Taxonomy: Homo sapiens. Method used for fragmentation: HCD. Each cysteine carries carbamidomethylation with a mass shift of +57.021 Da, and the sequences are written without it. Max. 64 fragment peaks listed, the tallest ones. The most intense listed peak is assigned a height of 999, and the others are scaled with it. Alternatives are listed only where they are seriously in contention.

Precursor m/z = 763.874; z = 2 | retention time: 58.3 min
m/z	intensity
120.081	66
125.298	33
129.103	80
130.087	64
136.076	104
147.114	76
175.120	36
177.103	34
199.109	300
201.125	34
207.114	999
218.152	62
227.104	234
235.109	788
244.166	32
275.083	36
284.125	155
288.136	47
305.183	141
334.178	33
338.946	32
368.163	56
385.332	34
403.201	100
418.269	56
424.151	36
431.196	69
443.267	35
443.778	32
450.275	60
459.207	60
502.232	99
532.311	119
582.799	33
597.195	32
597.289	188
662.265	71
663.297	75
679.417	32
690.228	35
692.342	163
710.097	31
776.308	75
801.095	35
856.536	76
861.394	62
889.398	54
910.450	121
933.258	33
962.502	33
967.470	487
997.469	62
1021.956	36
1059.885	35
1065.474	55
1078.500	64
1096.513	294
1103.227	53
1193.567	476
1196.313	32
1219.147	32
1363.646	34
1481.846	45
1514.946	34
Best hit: SFVPEGFACNLSAK
Certainty: confident, 99%
Modifications: only the fixed ones
Chemical formula: C68H103N17O21S
Calculated monoisotopic mass: 1525.7235 Da
Share of listed intensity explained: 76%
Protein: Myosin-binding protein C, cardiac-type (MYBPC3, Q14896)
Precursor neutral mass: 1525.733 Da
Residues the ladder does not order: S1-F2, F7-A8
Fragment ions:
immonium F	120.081
y1-H2O	129.103
y1-NH3	130.087
y1	147.114
internal PE-CO	199.109
y2-NH3	201.125
a2	207.114
y2	218.152
internal PE	227.104
b2	235.109
internal CN	275.083
internal PEG	284.125
y3	305.183
b3	334.178
y4	418.269
internal PEGF	431.196
internal ACNL	459.207
internal PEGFA	502.232
y5	532.311
y11++	597.289
internal PEGFAC	662.265
y6	692.342
y8	910.450
y9	967.470
y10-H2O	1078.500
y10	1096.513
y11	1193.567